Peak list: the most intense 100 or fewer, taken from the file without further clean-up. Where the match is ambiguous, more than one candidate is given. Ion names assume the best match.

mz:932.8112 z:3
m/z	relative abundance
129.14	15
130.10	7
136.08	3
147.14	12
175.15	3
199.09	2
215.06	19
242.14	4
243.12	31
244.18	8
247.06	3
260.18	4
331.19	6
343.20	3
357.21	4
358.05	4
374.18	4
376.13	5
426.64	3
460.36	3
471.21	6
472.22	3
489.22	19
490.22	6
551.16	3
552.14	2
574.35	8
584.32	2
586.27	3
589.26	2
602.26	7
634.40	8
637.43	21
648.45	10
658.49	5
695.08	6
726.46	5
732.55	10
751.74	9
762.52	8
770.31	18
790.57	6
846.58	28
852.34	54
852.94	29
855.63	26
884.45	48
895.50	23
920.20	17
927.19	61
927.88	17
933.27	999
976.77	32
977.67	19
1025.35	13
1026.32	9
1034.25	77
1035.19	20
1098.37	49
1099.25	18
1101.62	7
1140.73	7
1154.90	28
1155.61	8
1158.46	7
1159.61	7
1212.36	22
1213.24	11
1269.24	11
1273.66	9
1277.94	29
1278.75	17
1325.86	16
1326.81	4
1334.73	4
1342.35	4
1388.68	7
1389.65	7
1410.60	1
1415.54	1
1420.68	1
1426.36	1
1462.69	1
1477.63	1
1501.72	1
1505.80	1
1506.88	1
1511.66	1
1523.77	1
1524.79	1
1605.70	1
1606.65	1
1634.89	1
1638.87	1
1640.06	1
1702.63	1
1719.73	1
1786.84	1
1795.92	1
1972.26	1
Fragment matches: 147.14 is y1, 260.18 is y2, 331.19 is y3, 460.36 is y4, 589.26 is y5, 1101.62 is y9, 551.16 is y9^2, 1273.66 is y11, 637.43 is y11^2, 1388.68 is y12, 695.08 is y12^2, 1501.72 is y13, 751.74 is y13^2, 1638.87 is y14, 855.63 is y15^2, 920.20 is y16^2, 976.77 is y17^2, 1034.25 is y18^2, 1098.37 is y19^2, 732.55 is y19^3, 1154.90 is y20^2, 770.31 is y20^3, 1212.36 is y21^2, 1277.94 is y22^2, 852.34 is y22^3, 1342.35 is y23^2, 895.50 is y23^3, 243.12 is b2, 374.18 is b3, 489.22 is b4, 602.26 is b5, 1158.46 is b10, 648.45 is b11^2, 1523.77 is b13, 762.52 is b13^2, 1269.24 is b22^2, 1325.86 is b23^2, 884.45 is b23^3, 129.14 is y1-18, 242.14 is y2-18, 1155.61 is y10-17, 471.21 is b4-18, 584.32 is b5-18, 215.06 is a2, 574.35 is a5, 927.19 is parent-18^3, 490.22 is b4 isotope, 1389.65 is y12 isotope, 1640.06 is y14 isotope
Proposed peptides:
* LEMDLKDLEAHIDTANKNREEAIK: confident
Monoisotopic mass: 2795.4124 Da
Explained intensity: 38%
Protein: Myosin-9 (Myh9, Q8VDD5)
Species: Mus musculus
Residues whose order the peaks leave open: T14-A15, N16-R19

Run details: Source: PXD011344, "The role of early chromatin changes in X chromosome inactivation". Species of origin: Mus musculus. Protease: trypsin. Measured on Orbitrap Fusion (HCD). Fragment tolerance: 0.5 m/z.